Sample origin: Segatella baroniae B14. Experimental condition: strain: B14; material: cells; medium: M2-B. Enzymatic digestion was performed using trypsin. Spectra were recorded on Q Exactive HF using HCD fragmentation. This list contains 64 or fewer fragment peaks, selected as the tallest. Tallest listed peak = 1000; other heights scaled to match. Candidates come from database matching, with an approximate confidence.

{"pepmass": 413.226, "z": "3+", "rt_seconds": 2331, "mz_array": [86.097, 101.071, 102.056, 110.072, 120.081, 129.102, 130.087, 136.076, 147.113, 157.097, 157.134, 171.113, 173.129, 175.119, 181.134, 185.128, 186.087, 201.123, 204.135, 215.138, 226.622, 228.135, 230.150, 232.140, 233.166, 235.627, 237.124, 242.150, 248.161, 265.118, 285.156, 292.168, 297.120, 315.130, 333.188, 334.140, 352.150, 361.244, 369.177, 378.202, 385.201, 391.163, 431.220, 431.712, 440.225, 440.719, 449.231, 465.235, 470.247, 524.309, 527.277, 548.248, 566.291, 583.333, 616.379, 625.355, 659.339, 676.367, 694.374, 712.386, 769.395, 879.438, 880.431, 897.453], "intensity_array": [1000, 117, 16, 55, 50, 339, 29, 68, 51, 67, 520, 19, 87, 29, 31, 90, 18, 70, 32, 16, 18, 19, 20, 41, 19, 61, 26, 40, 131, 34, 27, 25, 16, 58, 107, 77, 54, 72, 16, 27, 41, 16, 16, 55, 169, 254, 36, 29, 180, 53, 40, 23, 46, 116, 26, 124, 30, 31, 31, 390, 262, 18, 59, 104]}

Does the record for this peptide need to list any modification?
No, there is none to report.

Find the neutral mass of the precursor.
The neutral mass is 1236.656 Da, from (m/z − 1.00728) × 3.

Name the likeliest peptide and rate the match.
  AIGVQGEIHTGR - secure

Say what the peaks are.
86.097 = Imm-L/I; 157.134 = a2+; 129.102 = internal-GV-CO; 769.395 = y7+; 440.719 = y8-NH3++; 470.247 = y4+; 440.225 = y8-H2O++; 101.071 = Imm-Q; 583.333 = y5+; 333.188 = y3+; 897.453 = y8+; 185.128 = b2+; 157.097 = internal-GV; 235.627 = y4++; 880.431 = y8-NH3+; 315.130 = internal-QGE; 110.072 = Imm-H; 385.201 = y7++; 232.140 = y2+; 242.150 = b3+; 527.277 = y10++; 449.231 = y8++; 175.119 = y1+; 285.156 = internal-GVQ; 292.168 = y5++; 228.135 = internal-VQ; 171.113 = internal-IG; 186.087 = internal-QG; 879.438 = y8-H2O+; 226.622 = y4-H2O++; 297.120 = internal-QGE-H2O; 102.056 = Imm-E
Probably mixed in: ISTYITK, 2+, precursor 413.24. Ions: 147.113 = y1+; 201.123 = b2+; 248.161 = y2+; 361.244 = y3+; 465.235 = b4+; 524.309 = y4+; 625.355 = y5+; 712.386 = y6+